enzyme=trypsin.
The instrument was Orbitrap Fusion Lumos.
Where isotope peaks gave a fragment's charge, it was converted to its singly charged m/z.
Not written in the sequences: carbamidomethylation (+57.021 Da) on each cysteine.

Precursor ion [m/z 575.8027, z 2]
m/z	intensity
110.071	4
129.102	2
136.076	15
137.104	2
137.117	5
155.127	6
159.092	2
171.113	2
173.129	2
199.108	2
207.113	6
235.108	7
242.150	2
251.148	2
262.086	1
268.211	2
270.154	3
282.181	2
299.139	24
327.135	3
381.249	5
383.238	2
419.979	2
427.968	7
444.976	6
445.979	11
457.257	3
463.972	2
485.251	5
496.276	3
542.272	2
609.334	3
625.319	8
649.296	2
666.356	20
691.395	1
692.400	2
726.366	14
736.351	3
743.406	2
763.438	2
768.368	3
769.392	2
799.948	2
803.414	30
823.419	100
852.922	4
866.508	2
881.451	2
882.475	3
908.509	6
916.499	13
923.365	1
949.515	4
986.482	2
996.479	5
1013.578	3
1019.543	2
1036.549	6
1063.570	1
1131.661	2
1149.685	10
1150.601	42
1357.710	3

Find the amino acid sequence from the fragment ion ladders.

A precursor at m/z 575.8027 with charge 2+ means a neutral mass of 1149.591 Da.

The y ions, taken from the C-terminus, build up from water plus a proton (19.018):
y1 155.127: +136.109 = K(+8.01)
y2 270.154: +115.027 = D
y3 383.238: +113.084 = L/I
y5 609.334: +226.096 = tentatively E + P, order unknown
y6 666.356: +57.022 = G
y7 803.414: +137.058 = H
y8 916.499: +113.085 = L/I
y9 1063.570: +147.071 = F
Remainder from the last y ion to MH+: 87.03 = S

Take a proton (1.007) as the start and read the b series from the N-terminus:
b2 235.108: +234.101 = tentatively A + Y, or F + S, or H + P, order unknown
b4 485.251: +250.143 = tentatively H + L/I, order unknown
b5 542.272: +57.021 = G
b7 768.368: +226.096 = tentatively E + P, order unknown
b8 881.451: +113.083 = L/I
b9 996.479: +115.028 = D
The gap from the last b ion to the whole peptide (MH+, less water) is 136.11, which corresponds to K(+8.01)

From these steps alone: SFLHG(226.096 Da)LDK[Label:13C(6)15N(2)]. Leu and Ile weigh the same, so both are written L.

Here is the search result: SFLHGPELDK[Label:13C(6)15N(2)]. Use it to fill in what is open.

- PE: calculated 226.095, observed 226.096
Total: 1149.591 Da calculated, 1149.591 Da from the precursor.

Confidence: 0.99
Ions assigned: y1 +K[Label:13C(6)15N(2)] = 155.127 | y2 +D = 270.154 | y3 +L = 383.238 | y5 +PE = 609.334 | y6 +G = 666.356 | y7 +H = 803.414 | y8 +L = 916.499 | y9 +F = 1063.570 | b2 +SF = 235.108 | b4 +LH = 485.251 | b5 +G = 542.272 | b7 +PE = 768.368 | b8 +L = 881.451 | b9 +D = 996.479 | y1-H2O = 137.117 | a2 = 207.113 | a4 = 457.257 | p = 1150.601 | immonium H = 110.071